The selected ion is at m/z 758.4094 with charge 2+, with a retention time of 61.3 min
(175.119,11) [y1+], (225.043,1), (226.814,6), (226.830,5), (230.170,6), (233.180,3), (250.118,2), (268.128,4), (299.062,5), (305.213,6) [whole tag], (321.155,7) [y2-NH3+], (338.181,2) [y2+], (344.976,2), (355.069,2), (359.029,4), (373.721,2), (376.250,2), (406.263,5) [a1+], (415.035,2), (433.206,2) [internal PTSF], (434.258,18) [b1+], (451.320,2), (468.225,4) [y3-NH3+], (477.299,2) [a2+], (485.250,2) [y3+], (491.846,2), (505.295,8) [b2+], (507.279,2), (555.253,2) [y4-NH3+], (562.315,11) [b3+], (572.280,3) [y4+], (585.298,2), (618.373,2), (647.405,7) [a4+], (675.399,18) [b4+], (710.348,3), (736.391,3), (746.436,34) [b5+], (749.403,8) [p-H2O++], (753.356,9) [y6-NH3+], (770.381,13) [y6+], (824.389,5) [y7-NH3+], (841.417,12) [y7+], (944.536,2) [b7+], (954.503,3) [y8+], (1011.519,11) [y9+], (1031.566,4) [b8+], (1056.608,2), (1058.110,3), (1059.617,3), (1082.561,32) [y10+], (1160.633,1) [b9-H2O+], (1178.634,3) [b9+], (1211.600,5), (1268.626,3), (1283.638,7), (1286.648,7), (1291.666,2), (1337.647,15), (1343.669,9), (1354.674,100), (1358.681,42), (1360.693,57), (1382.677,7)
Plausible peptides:
1. [+304.2071]-EAGIAPTSFYR	0.99
Modifications: a TMTpro tag on the N-terminus; Calculated mass: 1514.8054 Da; Backbone bonds with an ion: 9 of 10; Precursor neutral mass: 1514.804 Da; Stretches of unproven order: P6-T7

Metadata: The enzyme used for digestion was trypsin. Analysis was carried out on Orbitrap Fusion Lumos.